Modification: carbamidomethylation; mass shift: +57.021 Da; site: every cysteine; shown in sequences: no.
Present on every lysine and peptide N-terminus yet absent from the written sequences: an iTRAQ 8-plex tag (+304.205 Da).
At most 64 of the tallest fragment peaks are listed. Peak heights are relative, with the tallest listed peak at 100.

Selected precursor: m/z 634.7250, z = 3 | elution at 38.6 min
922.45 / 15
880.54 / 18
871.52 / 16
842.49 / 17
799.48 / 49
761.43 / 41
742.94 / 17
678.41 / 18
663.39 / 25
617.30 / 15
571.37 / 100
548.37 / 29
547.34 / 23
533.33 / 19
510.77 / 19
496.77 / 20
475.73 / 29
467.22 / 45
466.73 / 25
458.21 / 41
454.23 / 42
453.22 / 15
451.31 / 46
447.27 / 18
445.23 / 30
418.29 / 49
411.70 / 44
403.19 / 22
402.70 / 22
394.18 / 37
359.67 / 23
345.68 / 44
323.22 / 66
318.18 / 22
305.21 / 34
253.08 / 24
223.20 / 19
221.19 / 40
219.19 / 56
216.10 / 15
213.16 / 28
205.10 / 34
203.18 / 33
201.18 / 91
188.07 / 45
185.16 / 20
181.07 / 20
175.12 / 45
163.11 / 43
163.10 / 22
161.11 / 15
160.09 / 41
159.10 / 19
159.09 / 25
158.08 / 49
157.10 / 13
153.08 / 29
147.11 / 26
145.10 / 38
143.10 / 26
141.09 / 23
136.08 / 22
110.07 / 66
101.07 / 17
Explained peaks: y8^2 at 571.37, b1 at 418.29, y1 at 451.31, b4 at 761.43, y2 at 548.37, b2 at 547.34, y10^2 at 678.41, y11^2 at 742.94
Peptide candidates:
- LEVDGPGLLRPK (90%)
PTMs: only the fixed ones | Monoisotopic mass: 1901.1560 Da | Explained intensity: 16% | Cleavages seen: 5 of 11 | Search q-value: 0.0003 | Species: Penaeus vannamei | Residues the ladder does not order: V3-D4, G5-R10

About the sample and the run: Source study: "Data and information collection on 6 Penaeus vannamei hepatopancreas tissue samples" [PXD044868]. Organism of origin: Penaeus vannamei. The digest was prepared with trypsin. The experiment used Q Exactive HF as its mass spectrometer.